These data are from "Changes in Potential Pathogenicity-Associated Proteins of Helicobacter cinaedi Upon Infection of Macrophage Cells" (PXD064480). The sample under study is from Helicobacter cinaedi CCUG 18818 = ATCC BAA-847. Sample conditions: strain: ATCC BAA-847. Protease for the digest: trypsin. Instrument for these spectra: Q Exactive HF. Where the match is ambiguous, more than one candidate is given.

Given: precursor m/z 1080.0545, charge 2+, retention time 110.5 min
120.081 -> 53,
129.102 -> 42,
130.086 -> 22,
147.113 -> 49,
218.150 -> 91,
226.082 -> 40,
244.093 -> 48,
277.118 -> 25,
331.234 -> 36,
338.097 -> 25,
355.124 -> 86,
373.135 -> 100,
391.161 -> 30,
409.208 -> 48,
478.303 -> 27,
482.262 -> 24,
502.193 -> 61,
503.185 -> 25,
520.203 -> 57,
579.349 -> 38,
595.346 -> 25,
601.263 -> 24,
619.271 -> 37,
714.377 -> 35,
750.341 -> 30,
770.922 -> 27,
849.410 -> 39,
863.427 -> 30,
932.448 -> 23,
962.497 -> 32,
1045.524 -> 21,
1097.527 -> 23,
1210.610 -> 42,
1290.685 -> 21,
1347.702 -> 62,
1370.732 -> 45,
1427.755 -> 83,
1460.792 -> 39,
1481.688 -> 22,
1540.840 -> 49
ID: ENEFVLGPTHEEVVTFIAK (99%)
Calculated monoisotopic mass: 2158.0946 Da
Mass error: -0.1 ppm
Share of listed intensity explained: 69%
Backbone bonds with an ion: 12 of 18
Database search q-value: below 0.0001
Protein match: Proline--tRNA ligase (proS, A0AAI8MNU5)
Location: 101-119
Species: Helicobacter cinaedi
Order not fixed by the main ion series: E1-N2, P8-V13
What each peak is: y1 +K at 147.113, y2 +A at 218.150, y3 +I at 331.234, y4 +F at 478.303, y5 +T at 579.349, y12 at 1370.732, y13 +G at 1427.755, y13++ at 714.377, y14 +L at 1540.840, y14++ at 770.922, b2 +EN at 244.093, b3 +E at 373.135, b4 +F at 520.203, b5 +V at 619.271, b13 at 1481.688, y1-H2O at 129.102, y1-NH3 at 130.086, b2-H2O at 226.082, b3-H2O at 355.124, b4-H2O at 502.193, b5-H2O at 601.263, int. EF at 277.118, int. NEF at 391.161, Imm-F at 120.081